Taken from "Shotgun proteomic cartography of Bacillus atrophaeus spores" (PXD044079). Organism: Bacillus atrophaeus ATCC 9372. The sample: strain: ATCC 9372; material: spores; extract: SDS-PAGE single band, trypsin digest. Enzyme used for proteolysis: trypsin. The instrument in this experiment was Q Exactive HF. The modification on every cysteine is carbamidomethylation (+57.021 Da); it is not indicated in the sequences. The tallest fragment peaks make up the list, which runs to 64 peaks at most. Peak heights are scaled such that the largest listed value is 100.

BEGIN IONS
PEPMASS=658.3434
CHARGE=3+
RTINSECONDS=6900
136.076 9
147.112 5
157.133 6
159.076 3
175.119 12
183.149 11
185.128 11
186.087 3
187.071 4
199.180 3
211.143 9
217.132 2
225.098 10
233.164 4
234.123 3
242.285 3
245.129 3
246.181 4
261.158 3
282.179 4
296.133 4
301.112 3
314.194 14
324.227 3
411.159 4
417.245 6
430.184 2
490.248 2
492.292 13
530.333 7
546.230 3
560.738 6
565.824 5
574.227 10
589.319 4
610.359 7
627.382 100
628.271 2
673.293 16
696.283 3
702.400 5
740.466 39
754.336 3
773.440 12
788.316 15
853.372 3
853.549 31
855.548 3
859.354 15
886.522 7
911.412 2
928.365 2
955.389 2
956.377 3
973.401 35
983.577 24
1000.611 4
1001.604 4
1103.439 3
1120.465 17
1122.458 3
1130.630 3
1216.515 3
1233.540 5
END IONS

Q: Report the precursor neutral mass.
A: Computed: 1972.008 Da. Method: (m/z − 1.00728) × 3.

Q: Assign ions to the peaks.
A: 175.119 (y_1 +R), 417.245 (y_3 +LE), 530.333 (y_4 +L), 627.382 (y_5 +P), 314.194 (y_5^2), 740.466 (y_6 +L), 853.549 (y_7 +L), 1000.611 (y_8 +F), 225.098 (b_2 +SH), 296.133 (b_3 +A), 411.159 (b_4 +D), 574.227 (b_5 +Y), 673.293 (b_6 +V), 788.316 (b_7 +D), 859.354 (b_8 +A), 430.184 (b_8^2), 973.401 (b_9 +N), 1120.465 (b_10 +F), 560.738 (b_10^2), 1233.540 (b_11 +L), 610.359 (y_5-NH3), 983.577 (y_8-NH3), 492.292 (y_8-NH3^2), 955.389 (b_9-H2O), 956.377 (b_9-NH3), 1103.439 (b_10-NH3), 1216.515 (b_11-NH3), 546.230 (a_5), 159.076 (internal AD-CO), 183.149 (internal LP-CO), 186.087 (internal AN), 187.071 (internal AD), 211.143 (internal LP), 233.164 (internal FL-CO), 261.158 (internal FL), 301.112 (internal DAN), 324.227 (internal LLP), 136.076 (Imm-Y)

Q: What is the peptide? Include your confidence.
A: SHADYVDANFLLPLLER 99%